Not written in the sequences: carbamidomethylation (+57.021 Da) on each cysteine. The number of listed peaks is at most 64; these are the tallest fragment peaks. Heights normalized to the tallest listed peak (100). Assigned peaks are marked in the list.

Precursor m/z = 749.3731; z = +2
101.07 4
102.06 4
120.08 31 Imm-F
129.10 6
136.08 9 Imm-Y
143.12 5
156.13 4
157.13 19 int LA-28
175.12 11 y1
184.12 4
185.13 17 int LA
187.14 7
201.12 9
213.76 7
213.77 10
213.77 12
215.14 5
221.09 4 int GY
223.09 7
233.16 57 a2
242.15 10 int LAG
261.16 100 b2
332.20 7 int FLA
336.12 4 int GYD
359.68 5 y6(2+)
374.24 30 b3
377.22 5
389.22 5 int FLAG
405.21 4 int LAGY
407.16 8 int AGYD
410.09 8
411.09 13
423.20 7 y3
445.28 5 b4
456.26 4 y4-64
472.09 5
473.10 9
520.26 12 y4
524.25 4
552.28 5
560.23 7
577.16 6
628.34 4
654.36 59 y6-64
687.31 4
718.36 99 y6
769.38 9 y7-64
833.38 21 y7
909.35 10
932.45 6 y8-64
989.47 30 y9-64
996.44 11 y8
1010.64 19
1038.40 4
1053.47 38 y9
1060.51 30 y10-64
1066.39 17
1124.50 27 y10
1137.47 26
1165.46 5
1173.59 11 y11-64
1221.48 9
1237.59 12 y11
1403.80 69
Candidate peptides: {"LFLAGYDPTPTM(ox)R": "firm, 99%"}
Modifications: oxidation on M12
Calculated monoisotopic mass: 1496.7334 Da
Intensity explained: 69%
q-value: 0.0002
Order not fixed by the main ion series: L1-F2, P8-T9, T11-M12

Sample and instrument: Source organism: Homo sapiens. Recorded for this sample: strain: U2OS; material: cell lysate pull-down (bound fraction); extract: nanotrap immunoprecipitation. The protein sample was treated with trypsin for digestion. Source instrument: Q Exactive HF. These are deconvoluted peaks, so an ion of higher charge, the precursor included, can appear at its 1+ m/z.